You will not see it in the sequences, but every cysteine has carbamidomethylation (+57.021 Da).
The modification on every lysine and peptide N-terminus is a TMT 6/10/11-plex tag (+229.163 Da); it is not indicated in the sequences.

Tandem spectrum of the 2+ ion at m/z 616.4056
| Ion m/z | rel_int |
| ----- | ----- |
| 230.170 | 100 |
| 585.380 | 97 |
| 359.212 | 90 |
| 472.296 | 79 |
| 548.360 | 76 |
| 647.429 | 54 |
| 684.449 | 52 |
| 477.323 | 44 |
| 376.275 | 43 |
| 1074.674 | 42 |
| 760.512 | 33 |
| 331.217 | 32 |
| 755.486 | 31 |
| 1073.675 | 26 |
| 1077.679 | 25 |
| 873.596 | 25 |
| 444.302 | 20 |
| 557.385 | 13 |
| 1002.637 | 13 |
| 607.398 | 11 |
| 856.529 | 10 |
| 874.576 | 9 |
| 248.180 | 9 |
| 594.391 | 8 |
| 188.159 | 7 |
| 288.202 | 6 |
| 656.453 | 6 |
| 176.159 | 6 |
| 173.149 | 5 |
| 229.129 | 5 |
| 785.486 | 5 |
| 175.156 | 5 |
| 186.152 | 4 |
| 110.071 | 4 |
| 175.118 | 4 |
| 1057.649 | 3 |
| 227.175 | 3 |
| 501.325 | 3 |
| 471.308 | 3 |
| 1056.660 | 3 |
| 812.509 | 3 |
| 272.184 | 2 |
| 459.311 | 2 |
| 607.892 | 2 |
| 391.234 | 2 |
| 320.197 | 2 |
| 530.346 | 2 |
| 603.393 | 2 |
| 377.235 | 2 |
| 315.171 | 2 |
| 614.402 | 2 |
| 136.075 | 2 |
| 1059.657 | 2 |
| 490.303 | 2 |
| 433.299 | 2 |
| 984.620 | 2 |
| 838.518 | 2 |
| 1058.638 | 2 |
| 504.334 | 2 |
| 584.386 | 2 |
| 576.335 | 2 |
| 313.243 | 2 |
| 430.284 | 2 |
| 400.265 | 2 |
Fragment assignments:
* 227.18 = int(LL)
* 230.17 = tag ion
* 331.22 = a1
* 359.21 = b1
* 376.28 = y1
* 444.30 = a2
* 459.31 = y2-H2O
* 472.30 = b2
* 477.32 = y2
* 530.35 = y3-H2O
* 548.36 = y3
* 557.39 = a3
* 585.38 = b3
* 607.40 = precursor-H2O++
* 607.89 = precursor-NH3++
* 647.43 = y4
* 656.45 = a4
* 684.45 = b4
* 755.49 = b5
* 760.51 = y5
* 838.52 = b6-H2O
* 856.53 = b6
* 873.60 = y6
ID: ELLVATK
Confidence: 0.99
PTMs: only the fixed ones
Chemical formula: C51[13C]8H104N10[15N]2O15
Theoretical neutral mass: 1230.7953 Da
Precursor error: +1.1 ppm
Bonds covered: 6 of 6
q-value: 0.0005

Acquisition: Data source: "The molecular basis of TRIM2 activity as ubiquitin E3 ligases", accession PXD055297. Species listed for the study: Homo sapiens and Mus musculus. Conditions of this sample: method: TMT isobaric labelling, high pH reversed-phase fractionation, nanoLC-MS/MS DDA; fraction: fraction 3. Enzyme used for proteolysis: trypsin. Frag. method: HCD.